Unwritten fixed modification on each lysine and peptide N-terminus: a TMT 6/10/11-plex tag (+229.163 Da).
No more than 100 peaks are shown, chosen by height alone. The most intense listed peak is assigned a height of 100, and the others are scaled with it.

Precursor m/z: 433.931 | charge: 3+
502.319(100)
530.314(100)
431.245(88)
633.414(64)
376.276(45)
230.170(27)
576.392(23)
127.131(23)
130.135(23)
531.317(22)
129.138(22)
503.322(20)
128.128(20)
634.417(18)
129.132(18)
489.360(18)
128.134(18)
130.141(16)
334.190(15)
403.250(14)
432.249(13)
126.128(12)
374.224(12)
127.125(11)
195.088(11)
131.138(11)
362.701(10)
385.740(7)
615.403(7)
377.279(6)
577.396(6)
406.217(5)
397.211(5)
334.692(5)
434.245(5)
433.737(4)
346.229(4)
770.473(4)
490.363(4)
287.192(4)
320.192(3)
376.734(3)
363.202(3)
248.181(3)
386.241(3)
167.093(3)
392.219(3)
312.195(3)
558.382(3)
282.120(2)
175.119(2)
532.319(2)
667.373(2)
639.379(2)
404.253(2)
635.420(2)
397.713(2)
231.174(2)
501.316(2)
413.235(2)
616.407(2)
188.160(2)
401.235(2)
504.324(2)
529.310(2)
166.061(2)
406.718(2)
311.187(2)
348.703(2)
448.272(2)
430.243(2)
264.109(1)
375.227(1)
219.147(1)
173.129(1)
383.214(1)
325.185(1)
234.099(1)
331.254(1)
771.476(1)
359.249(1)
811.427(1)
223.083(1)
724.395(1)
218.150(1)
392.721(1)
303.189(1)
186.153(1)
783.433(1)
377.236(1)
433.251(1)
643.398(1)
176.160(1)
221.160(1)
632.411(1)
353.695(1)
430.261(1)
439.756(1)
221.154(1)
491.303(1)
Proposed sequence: GSGVHGSIK
Probability: 0.99
Other contenders: none close
Modifications: only the fixed ones | Theoretical neutral mass: 1298.7712 Da | Explained intensity: 94% | Backbone bonds with an ion: 8 of 8 | Protein match: dihydrolipoyllysine-residue acetyltransferase (Dlat, Q9VM14) | Measured neutral mass: 1298.771 Da
Fragment annotation: 126.128 is reporter ion; 127.125 is reporter ion; 127.131 is reporter ion; 128.128 is reporter ion; 128.134 is reporter ion; 129.132 is reporter ion; 129.138 is reporter ion; 130.135 is reporter ion; 130.141 is reporter ion; 131.138 is reporter ion; 167.093 is internal HG-CO; 195.088 is internal HG; 230.170 is cleaved tag; 231.174 is cleaved tag M+1; 264.109 is internal HGS-H2O; 282.120 is internal HGS; 287.192 is b1; 325.185 is b5-H2O++; 334.190 is b5++; 334.692 is b5++ M+1; 346.229 is a2; 353.695 is b6-H2O++; 359.249 is y1-NH3; 362.701 is b6++; 363.202 is b6++ M+1; 374.224 is b2; 375.227 is b2 M+1; 376.276 is y1; 376.734 is y5-H2O++; 377.236 is y5-H2O++ M+1; 377.279 is y1 M+1; 385.740 is y5++; 386.241 is y5++ M+1; 397.211 is b7-H2O++; 397.713 is b7-H2O++ M+1; 403.250 is a3; 404.253 is a3 M+1; 406.217 is b7++; 406.718 is b7++ M+1; 413.235 is b3-H2O; 431.245 is b3; 432.249 is b3 M+1; 433.251 is b3 M+2; 489.360 is y2; 490.363 is y2 M+1; 502.319 is a4; 503.322 is a4 M+1; 504.324 is a4 M+2; 530.314 is b4; 531.317 is b4 M+1; 532.319 is b4 M+2; 558.382 is y3-H2O; 576.392 is y3; 577.396 is y3 M+1; 615.403 is y4-H2O; 616.407 is y4-H2O M+1; 633.414 is y4; 634.417 is y4 M+1; 635.420 is y4 M+2; 639.379 is a5; 667.373 is b5; 724.395 is b6; 770.473 is y5; 771.476 is y5 M+1; 783.433 is a7; 811.427 is b7

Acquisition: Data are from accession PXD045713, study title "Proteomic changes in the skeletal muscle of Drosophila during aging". The sample originates from Drosophila melanogaster. Conditions of this sample: run type: fraction series; strain: w1118; material: thorax (skeletal muscle), male; mixed conditions: age 1 week and 8 weeks; fraction: 8. Proteins were subjected to digestion with trypsin. Which instrument and fragmentation? Orbitrap Fusion and HCD.